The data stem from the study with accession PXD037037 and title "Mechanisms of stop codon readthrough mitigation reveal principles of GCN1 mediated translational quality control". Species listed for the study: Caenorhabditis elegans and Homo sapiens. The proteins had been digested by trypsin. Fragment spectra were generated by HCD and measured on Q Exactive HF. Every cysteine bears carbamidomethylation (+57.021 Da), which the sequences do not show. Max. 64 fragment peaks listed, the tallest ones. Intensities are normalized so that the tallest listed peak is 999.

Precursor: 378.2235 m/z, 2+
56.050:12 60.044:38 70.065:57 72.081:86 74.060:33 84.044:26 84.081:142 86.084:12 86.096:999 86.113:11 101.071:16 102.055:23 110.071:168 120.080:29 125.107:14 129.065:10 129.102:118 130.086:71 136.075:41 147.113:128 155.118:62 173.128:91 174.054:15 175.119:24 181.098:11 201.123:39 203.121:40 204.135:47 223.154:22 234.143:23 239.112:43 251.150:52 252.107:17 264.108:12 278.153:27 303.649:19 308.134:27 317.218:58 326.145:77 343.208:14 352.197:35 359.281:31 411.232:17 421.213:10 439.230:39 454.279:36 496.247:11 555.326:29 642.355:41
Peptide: LSTHLGK
Chance of being right: 99%
Other candidates: nothing close
Error: -1.7 ppm; Backbone bonds with an ion: 6 of 6; Species: Homo sapiens; Neutral mass: 754.432 Da; Residues whose order the peaks leave open: none
Marked peaks: 86.096: imm L/I; 110.071: imm H; 84.081: imm K-NH3; 147.113: y1; 129.102: y1-H2O; 173.128: a2; 326.145: internal-STH; 130.086: y1-NH3; 317.218: y3; 251.150: internal-HL; 204.135: y2; 239.112: internal-TH; 642.355: y6; 439.230: b4; 201.123: b2; 60.044: imm S; 454.279: y4; 352.197: internal-THL; 74.060: imm T; 555.326: y5; 308.134: internal-STH-H2O; 223.154: internal-HL-CO; 411.232: a4; 421.213: b4-H2O